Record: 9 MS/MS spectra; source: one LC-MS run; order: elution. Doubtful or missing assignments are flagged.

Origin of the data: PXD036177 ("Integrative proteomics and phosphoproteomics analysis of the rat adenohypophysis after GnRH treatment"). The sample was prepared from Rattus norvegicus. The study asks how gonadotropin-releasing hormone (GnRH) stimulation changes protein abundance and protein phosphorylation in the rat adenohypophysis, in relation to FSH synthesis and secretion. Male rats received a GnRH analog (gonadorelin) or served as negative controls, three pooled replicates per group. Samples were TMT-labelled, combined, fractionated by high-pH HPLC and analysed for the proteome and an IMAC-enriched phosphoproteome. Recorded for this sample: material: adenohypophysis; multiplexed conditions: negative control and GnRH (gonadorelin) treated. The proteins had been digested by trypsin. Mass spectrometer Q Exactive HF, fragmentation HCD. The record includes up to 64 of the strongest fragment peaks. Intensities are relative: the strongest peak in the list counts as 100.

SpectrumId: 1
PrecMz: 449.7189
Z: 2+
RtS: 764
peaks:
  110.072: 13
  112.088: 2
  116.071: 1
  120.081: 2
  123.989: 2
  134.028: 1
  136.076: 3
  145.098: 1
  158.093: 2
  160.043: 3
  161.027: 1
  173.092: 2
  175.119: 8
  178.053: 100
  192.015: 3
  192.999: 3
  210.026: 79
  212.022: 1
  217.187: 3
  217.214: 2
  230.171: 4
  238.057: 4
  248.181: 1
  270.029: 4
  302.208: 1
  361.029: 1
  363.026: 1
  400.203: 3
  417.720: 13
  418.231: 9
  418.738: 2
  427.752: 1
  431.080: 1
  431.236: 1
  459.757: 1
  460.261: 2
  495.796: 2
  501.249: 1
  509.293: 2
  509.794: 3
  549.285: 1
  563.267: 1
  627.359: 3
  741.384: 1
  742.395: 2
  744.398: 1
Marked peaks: no ion series assigned
Candidates: unknown

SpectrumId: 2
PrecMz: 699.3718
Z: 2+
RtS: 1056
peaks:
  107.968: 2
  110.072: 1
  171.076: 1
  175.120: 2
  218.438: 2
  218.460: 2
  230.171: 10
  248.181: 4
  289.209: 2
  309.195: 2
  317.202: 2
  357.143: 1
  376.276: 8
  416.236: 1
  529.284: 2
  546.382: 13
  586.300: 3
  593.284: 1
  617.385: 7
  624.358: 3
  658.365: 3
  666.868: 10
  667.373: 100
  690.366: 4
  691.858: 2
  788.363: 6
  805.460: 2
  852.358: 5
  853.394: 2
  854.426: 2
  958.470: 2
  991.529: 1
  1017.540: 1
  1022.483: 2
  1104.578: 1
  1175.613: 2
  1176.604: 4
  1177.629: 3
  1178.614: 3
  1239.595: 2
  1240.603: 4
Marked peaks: 667.373 p-CH4SO 2+, 546.382 y3, 230.171 tag ion, 376.276 y1, 788.363 b6-CH4SO, 852.358 b6, 690.366 p-H2O 2+, 586.300 b4-CH4SO, 317.202 b1, 958.470 b8-CH4SO, 805.460 y6, 289.209 a1, 1022.483 b8, 529.284 b3-CH4SO, 593.284 b3, 1017.540 y8-CH4SO
Candidates:
* [+229.1629]-SM[+15.9949]EGSDGIK[+229.1629]	near certain
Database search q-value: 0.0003

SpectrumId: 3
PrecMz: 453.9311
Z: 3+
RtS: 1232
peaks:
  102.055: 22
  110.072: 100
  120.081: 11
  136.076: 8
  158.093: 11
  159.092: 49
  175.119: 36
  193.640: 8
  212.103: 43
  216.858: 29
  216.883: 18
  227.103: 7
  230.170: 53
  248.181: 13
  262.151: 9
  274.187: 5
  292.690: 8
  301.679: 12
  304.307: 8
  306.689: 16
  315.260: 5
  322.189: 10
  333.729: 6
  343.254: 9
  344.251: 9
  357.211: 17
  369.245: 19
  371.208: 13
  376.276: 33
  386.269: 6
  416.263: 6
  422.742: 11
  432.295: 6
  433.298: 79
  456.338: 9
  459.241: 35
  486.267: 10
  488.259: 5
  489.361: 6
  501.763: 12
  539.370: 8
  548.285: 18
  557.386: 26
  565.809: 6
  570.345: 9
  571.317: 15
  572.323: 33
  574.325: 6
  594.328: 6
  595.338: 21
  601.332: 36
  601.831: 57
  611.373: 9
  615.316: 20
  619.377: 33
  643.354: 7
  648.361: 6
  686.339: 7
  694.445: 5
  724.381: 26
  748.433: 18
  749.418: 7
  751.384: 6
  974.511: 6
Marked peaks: 433.298 y2, 230.170 tag ion, 159.092 imm(W), 619.377 y3, 376.276 y1, 724.381 b4-NH3, 102.055 imm(E), 595.338 b3-NH3, 306.689 b3 2+, 371.208 b4 2+, 301.679 y3-NH3 2+, 193.640 b1 2+, 974.511 y6, 386.269 b1
Candidates:
* [+229.1629]-RPEEWGK[+229.1629]	near certain
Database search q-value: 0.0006

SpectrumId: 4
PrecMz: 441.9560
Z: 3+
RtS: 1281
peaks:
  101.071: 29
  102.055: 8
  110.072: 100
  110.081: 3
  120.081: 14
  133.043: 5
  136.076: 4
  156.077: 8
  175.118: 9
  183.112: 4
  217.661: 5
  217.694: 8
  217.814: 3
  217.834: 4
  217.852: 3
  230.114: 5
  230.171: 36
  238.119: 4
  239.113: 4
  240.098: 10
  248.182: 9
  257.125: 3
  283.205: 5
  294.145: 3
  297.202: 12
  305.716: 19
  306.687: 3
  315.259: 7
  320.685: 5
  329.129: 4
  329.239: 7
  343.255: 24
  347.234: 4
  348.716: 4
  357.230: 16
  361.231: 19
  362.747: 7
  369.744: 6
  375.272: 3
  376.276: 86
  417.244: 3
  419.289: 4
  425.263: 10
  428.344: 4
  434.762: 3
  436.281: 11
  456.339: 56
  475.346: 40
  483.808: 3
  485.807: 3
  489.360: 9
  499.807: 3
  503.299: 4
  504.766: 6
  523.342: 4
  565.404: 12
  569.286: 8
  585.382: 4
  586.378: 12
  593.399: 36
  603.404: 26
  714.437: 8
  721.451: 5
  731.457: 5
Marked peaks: 110.072 imm(H), 376.276 y1, 456.339 b2, 475.346 y2, 593.399 b3, 230.171 tag ion, 101.071 imm(Q), 603.404 y3, 343.255 b1, 361.231 b4 2+, 297.202 b3 2+, 565.404 a3, 586.378 y3-NH3, 436.281 p-NH3 3+, 425.263 b5 2+, 714.437 y4-NH3, 315.259 a1, 731.457 y4, 721.451 b4, 428.344 a2, 257.125 int(QQ), 434.762 y5 2+
Candidates:
* [+229.1629]-ILHQQVK[+229.1629]	near certain
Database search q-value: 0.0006

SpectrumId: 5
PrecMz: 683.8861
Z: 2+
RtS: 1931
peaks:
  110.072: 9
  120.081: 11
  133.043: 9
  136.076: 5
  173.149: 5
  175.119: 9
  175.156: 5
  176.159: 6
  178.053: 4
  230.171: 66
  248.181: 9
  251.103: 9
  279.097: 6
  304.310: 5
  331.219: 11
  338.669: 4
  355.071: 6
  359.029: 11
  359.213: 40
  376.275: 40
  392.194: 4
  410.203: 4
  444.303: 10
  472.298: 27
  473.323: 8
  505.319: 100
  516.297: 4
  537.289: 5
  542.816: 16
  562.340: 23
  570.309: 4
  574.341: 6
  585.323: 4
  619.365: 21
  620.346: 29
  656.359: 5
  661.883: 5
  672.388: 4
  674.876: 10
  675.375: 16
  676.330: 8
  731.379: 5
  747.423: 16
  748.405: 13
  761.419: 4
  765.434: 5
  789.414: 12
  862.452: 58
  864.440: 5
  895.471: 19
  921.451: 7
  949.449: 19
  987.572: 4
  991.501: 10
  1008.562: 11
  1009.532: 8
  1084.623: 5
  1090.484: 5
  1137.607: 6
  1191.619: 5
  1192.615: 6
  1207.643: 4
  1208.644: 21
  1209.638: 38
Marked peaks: 505.319 y2, 230.171 tag ion, 862.452 b6, 359.213 b1, 376.275 y1, 472.298 b2, 895.471 y6, 675.375 p-NH3 2+, 331.219 a1, 1008.562 y7, 991.501 b7, 444.303 a2, 674.876 p-H2O 2+, 585.323 b3-H2O
Candidates:
* [+229.1629]-ELMSATEK[+229.1629]	toss-up

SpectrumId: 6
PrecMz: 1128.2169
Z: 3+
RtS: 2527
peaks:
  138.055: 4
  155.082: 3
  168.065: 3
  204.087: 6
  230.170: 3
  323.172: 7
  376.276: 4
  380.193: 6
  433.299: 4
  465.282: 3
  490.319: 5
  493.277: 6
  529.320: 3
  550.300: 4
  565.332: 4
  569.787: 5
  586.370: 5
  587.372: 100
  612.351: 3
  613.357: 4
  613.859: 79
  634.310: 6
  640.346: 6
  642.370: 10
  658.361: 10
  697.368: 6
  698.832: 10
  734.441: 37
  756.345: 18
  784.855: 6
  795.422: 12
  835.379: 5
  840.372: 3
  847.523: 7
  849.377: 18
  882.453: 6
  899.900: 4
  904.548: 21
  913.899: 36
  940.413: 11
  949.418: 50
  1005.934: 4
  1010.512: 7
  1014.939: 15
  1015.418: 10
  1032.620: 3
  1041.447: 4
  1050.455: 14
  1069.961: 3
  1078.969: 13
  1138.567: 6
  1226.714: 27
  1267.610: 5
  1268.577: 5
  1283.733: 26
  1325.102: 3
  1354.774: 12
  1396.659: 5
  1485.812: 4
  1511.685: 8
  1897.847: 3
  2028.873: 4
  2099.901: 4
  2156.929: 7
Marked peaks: 587.372 y4, 613.859 y10 2+, 949.418 b15 2+, 734.441 y5, 913.899 b14 2+, 1226.714 y10, 1283.733 y11, 904.548 y7, 756.345 b11 2+, 849.377 b13 2+, 1014.939 b16 2+, 1050.455 b17 2+, 1078.969 b18 2+, 795.422 b5, 1354.774 y12, 940.413 b15-H2O 2+, 658.361 b4, 698.832 b10 2+, 642.370 y11 2+, 1511.685 b11, 847.523 y6, 2156.929 b18, 1010.512 b7, 323.172 int(PPQ), 640.346 b4-H2O, 634.310 b9 2+, 882.453 b6, 784.855 b12 2+, 380.193 int(LEH), 1138.567 b8, 493.277 int(PPQGL), 1267.610 b9, 1396.659 b10, 490.319 y3, 569.787 b8 2+, 433.299 y2, 2099.901 b17, 565.332 y9 2+, 1485.812 y13, 1041.447 b17-H2O 2+, 1005.934 b16-H2O 2+, 2028.873 b16, 376.276 y1, 230.170 tag ion, 1069.961 b18-H2O 2+, 1325.102 b23 2+, 155.082 int(GP), 840.372 b13-H2O 2+, 529.320 b3
Candidates:
* [+229.1629]-GELEHSQQEEDGEEAMAGPPQGLFPGGK[+229.1629]	near certain
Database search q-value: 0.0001

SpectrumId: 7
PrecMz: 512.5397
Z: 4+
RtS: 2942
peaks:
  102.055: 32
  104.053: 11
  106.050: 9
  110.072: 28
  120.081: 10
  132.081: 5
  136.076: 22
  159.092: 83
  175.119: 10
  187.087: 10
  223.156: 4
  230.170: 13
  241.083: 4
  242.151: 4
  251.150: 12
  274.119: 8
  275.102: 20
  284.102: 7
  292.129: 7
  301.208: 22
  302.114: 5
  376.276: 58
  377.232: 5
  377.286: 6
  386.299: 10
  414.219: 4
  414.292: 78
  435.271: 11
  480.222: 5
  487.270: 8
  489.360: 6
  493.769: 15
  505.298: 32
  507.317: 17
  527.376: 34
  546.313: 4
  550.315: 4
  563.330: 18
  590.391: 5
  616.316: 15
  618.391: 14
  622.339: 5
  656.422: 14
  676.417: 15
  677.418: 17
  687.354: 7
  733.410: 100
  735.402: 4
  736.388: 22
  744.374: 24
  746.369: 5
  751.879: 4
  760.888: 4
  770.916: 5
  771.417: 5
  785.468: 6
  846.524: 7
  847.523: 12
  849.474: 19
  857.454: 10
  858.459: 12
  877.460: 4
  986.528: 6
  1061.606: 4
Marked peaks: 414.292 b2, 376.276 y1, 527.376 b3, 102.055 imm(E), 110.072 imm(H), 301.208 b1, 736.388 y4, 136.076 imm(Y), 849.474 y5, 507.317 y2, 493.769 y6 2+, 656.422 b4, 230.170 tag ion, 251.150 int(LH), 104.053 imm(M), 386.299 a2, 687.354 y9-H2O 2+, 785.468 b5, 986.528 y6, 771.417 b11 2+ isotope, 622.339 y3, 770.916 b11 2+, 480.222 int(HLND), 223.156 int(LH-CO), 751.879 y10-H2O 2+, 550.315 y7 2+, 1061.606 b7, 760.888 y10 2+
Candidates:
* [+229.1629]-AIIEEYLHLNDMK[+229.1629]	near certain
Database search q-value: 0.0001
Apparently also in the isolation window: [+229.1629]-EQEAGLLQFLR [z=3] - 175.119 y1, 435.271 y3, 487.270 b2, 563.330 y4, 616.316 b3, 676.417 y5, 744.374 b5, 846.524 y7, 857.454 b6

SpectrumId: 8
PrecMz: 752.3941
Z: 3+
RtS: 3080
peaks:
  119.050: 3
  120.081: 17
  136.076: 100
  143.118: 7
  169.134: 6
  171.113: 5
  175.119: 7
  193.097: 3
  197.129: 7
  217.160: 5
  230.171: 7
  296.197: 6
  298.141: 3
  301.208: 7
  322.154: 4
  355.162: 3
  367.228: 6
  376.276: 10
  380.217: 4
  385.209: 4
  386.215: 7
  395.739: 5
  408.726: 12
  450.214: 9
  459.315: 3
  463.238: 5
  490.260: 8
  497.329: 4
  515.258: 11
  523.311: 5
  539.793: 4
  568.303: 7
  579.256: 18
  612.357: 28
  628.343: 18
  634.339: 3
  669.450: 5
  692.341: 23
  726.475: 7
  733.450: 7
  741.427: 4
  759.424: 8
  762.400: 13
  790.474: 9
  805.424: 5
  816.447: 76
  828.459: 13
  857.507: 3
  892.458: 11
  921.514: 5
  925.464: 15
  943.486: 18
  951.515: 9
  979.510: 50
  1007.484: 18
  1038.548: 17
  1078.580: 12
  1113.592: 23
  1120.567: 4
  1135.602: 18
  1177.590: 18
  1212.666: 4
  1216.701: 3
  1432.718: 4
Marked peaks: 136.076 imm(Y), 816.447 b6, 979.510 b7, 612.357 b4, 692.341 y5, 1113.592 y10-CH4SO, 1177.590 y10, 1135.602 b9, 943.486 y8-CH4SO, 1007.484 y8, 628.343 y5-CH4SO, 579.256 y4, 120.081 imm(F), 828.459 y7-CH4SO, 1078.580 b8, 892.458 y7, 515.258 y4-CH4SO, 951.515 a7, 450.214 y3, 759.424 b5, 197.129 int(PV), 143.118 int(GI-CO), 301.208 b1, 230.171 tag ion, 386.215 y3-CH4SO, 175.119 y1, 169.134 int(PV-CO), 171.113 int(GI), 805.424 y6, 741.427 y6-CH4SO, 497.329 b3, 1120.567 y9, 385.209 int(VGID), 1212.666 y11-CH4SO, 322.154 y2
Candidates:
* [+229.1629]-APVDFGYVGIDSILEQM[+15.9949]R	near certain
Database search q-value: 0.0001

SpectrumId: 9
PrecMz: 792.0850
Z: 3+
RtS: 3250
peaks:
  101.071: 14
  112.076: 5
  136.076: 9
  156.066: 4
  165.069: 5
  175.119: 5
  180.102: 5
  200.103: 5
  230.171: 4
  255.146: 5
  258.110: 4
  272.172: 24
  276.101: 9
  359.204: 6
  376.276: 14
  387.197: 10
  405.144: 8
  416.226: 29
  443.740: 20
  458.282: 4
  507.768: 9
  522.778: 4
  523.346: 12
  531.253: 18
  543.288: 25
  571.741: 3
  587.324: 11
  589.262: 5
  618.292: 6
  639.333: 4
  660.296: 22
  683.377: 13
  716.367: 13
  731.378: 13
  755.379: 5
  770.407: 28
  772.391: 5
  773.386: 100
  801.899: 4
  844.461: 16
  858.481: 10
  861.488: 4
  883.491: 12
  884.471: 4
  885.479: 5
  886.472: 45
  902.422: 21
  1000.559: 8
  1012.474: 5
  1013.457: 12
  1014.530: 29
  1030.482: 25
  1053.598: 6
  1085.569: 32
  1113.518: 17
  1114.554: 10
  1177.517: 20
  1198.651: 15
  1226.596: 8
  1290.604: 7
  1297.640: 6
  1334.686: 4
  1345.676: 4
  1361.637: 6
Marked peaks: no ion series assigned
Candidates: no reliable match
Seems to contain ions of: [+229.1629]-DLEEGIQALM[+15.9949]QELEDGSPR [z=3] - 175.119 y1, 272.172 y2, 359.204 y3, 416.226 y4, 458.282 b2, 531.253 y5, 587.324 b3, 660.296 y6, 716.367 b4, 773.386 b5, 886.472 b6, 902.422 y8, 1014.530 b7, 1030.482 y9, 1085.569 b8, 1177.517 y10, 1198.651 b9, 1290.604 y11, 1361.637 y12